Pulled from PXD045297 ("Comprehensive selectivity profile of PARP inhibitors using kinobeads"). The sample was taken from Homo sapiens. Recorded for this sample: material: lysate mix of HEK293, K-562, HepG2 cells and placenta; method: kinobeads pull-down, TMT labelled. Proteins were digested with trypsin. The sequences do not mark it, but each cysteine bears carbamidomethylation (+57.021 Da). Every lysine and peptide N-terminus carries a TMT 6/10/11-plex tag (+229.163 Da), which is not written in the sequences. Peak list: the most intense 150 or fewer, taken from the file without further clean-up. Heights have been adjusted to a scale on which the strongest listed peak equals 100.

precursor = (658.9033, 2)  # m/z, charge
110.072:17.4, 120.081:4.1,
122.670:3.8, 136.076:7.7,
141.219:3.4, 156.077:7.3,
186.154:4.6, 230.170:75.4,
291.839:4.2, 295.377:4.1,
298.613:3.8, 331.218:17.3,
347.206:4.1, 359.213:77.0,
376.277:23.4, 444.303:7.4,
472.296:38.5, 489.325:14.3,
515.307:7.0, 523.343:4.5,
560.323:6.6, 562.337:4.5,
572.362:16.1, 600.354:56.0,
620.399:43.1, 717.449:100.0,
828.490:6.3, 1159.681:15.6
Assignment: EIQPPFK, almost certain
Chemical formula: C57[13C]8H103N11[15N]2O15
Precursor mass error: +1.1 ppm
Bonds covered: 6 of 6
From protein: Protein kinase C alpha type (PRKCA, P17252)
Location: 609-615
Organism: Homo sapiens
Order taken from the database: none
Peak identities:
376.277  y1
523.343  y2
620.399  y3
717.449  y4
359.213  b1
472.296  b2
600.354  b3
828.490  y5-17
331.218  a1
444.303  a2
572.362  a3
120.081  immonium F
230.170  cleaved tag